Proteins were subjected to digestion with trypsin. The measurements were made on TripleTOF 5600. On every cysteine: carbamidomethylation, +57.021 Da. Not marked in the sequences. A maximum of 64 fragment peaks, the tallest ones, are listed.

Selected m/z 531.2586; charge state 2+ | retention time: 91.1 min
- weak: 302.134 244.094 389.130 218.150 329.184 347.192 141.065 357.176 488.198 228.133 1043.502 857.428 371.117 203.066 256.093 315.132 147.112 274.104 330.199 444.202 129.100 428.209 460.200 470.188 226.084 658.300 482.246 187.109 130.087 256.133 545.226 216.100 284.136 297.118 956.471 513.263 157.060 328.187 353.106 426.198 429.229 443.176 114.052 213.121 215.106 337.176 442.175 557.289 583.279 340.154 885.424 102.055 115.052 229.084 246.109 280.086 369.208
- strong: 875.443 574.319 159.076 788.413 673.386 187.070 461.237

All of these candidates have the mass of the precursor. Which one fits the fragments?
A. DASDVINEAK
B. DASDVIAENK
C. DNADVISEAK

Choice A (DASDVINEAK). The number of matched b and y ions is 12 for A, 10 for B and 3 for C.

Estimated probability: 0.99
Marked peaks: 102.055 immonium E | 129.100 y1-H2O | 130.087 y1-NH3 | 147.112 y1 | 159.076 a2 | 187.070 b2 | 203.066 internal SD | 216.100 internal NE-CO | 218.150 y2 | 226.084 internal NE-H2O | 228.133 internal IN | 244.094 internal NE | 246.109 a3 | 256.093 b3-H2O | 274.104 b3 | 297.118 internal NEA-H2O | 302.134 internal SDV | 315.132 internal NEA | 328.187 y6-H2O++ | 329.184 y3-H2O | 347.192 y3 | 357.176 internal INE | 371.117 b4-H2O | 389.130 b4 | 444.202 y4-NH3 | 460.200 a5 | 461.237 y4 | 470.188 b5-H2O | 488.198 b5 | 557.289 y5-NH3 | 574.319 y5 | 583.279 b6-H2O | 673.386 y6 | 788.413 y7 | 857.428 y8-H2O | 875.443 y8